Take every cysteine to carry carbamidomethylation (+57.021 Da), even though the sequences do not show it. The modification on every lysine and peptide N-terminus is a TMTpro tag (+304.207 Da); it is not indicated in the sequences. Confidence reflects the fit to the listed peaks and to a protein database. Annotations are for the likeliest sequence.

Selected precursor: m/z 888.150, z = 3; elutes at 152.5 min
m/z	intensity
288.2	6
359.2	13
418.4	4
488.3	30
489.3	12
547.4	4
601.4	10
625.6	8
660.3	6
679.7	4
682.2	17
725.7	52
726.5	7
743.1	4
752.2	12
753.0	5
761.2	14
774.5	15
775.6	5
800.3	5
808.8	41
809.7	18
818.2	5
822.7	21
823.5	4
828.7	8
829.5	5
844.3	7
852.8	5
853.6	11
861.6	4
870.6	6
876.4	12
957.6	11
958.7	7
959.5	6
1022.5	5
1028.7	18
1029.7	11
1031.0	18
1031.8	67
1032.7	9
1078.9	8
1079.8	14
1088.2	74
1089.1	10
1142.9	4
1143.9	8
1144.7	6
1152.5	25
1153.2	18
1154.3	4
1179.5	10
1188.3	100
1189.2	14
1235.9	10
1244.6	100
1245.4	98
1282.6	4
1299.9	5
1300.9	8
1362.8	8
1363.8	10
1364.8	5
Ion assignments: y2 = 288.2 | y3 = 359.2 | y4 = 488.3 | y5 = 601.4 | y12 = 1300.9 | b1 = 418.4 | b2 = 547.4 | b4 = 774.5 | b5 = 861.6 | b10 = 1362.8 | b10(2+) = 682.2 | b12(2+) = 761.2 | b17(2+) = 1031.8 | b18(2+) = 1088.2 | b19(2+) = 1152.5 | b20(2+) = 1188.3 | b21(2+) = 1244.6 | b12-18(2+) = 752.2 | b13-18(2+) = 808.8 | b19-18(2+) = 1143.9 | b21-18(2+) = 1235.9 | y4 isotope = 489.3 | b4 isotope = 775.6
Suggested sequence: LEQVSSDEGIGTLAEN[Deamidated]LLEALR
P(correct): 30%
Close rivals: LEQ[Deamidated]VSSDEGIGTLAENLLEALR, probability 25%; LEQVSSDEGIGTLAENLLEALR via the M+1 peak, probability 5%
Precursor neutral mass: 2661.428 Da

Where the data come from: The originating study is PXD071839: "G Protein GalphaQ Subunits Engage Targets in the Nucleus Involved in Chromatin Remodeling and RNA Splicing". Sample organism: Homo sapiens. The sample: strain: HEK293A; material: cells; extract: streptavidin pulldown of biotinylated proteins; multiplexed conditions: Galphaq(Q209L)-TurboID, Galphaq(wild type)-TurboID, TurboID-CaaX control. Proteins were digested with trypsin. How were the spectra acquired? On Orbitrap Fusion, using CID. Fragment m/z values are accurate only to about 0.5.